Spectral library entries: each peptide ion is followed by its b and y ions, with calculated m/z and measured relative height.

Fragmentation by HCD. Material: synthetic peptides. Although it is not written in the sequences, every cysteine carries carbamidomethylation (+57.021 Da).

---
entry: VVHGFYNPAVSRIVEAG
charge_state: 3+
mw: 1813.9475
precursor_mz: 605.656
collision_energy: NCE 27
m_z: [998.563, 985.489, 901.510, 870.465, 834.946, 830.473, 817.399, 770.425, 731.405, 720.891, 703.356, 664.349, 644.373, 542.782, 540.293, 499.785, 493.248, 488.271, 457.730, 409.203, 393.224, 375.187, 336.203, 276.119, 199.144, 147.076]
ab: [90, 90, 100, 30, 629, 869, 999, 410, 420, 260, 120, 140, 50, 30, 120, 250, 180, 10, 440, 220, 60, 30, 180, 110, 20, 370]
annotation: ["y10+", "b9+", "y9+", "b16++", "b15++", "y8+", "b7+", "b14++", "y7+", "b13++", "b6+", "b12++", "y6+", "b10++", "b5+", "y10++", "b9++", "y5+", "b8++", "b7++", "b4+", "y4+", "b3+", "y3+", "b2+", "y2+"]

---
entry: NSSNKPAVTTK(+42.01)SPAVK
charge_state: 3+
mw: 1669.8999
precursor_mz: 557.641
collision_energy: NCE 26
m_z: [1140.662, 1043.609, 1000.506, 972.572, 899.458, 873.504, 798.410, 778.936, 772.456, 735.420, 713.370, 699.342, 691.904, 671.409, 634.882, 570.835, 501.303, 486.790, 450.233, 437.256, 414.271, 403.157, 399.709, 386.732, 350.175, 336.208, 246.181, 202.082, 147.113]
ab: [300, 20, 100, 60, 100, 759, 370, 440, 739, 999, 30, 300, 250, 699, 110, 100, 539, 40, 110, 490, 210, 20, 100, 280, 30, 90, 60, 360, 160]
annotation: ["y11+", "y10+", "b10+", "y9+", "b9+", "y8+", "b8+", "y15++", "y7+", "y14++", "b14++", "b7+", "y13++", "y6+", "y12++", "y11++", "y5+", "y9++", "b9++", "y8++", "y4+", "b4+", "b8++", "y7++", "b7++", "y6++", "y2+", "b2+", "y1+"]

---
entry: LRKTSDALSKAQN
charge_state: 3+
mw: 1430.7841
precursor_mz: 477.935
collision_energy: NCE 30
m_z: [972.547, 885.515, 846.432, 772.431, 731.405, 701.394, 660.367, 650.373, 586.343, 550.825, 547.283, 499.335, 486.777, 460.251, 443.261, 398.287, 386.719, 351.201, 332.156, 330.687, 293.687, 270.192, 261.119, 250.171, 133.061]
ab: [48, 79, 32, 333, 174, 222, 396, 174, 270, 79, 999, 32, 174, 159, 238, 48, 349, 428, 48, 48, 48, 63, 79, 16, 301]
annotation: ["b9+", "b8+", "y8+", "b7+", "y7+", "b6+", "y6+", "b12++", "b11++", "b10++", "y5+", "b4+", "b9++", "y4+", "b8++", "b3+", "b7++", "b6++", "y3+", "y6++", "b5++", "b2+", "y2+", "b4++", "y1+"]

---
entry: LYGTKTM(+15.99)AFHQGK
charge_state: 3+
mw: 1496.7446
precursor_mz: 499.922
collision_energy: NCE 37
m_z: [1063.535, 935.440, 834.393, 692.838, 687.357, 616.320, 611.306, 582.795, 532.271, 515.257, 469.252, 468.224, 332.193, 277.155, 204.134, 147.113]
ab: [136, 913, 444, 296, 728, 469, 679, 49, 345, 49, 999, 74, 765, 148, 789, 296]
annotation: ["y9+", "y8+", "y7+", "y12++", "y6+", "y5+", "y11++", "y10++", "y9++", "b9++", "y4+", "y8++", "y3+", "b2+", "y2+", "y1+"]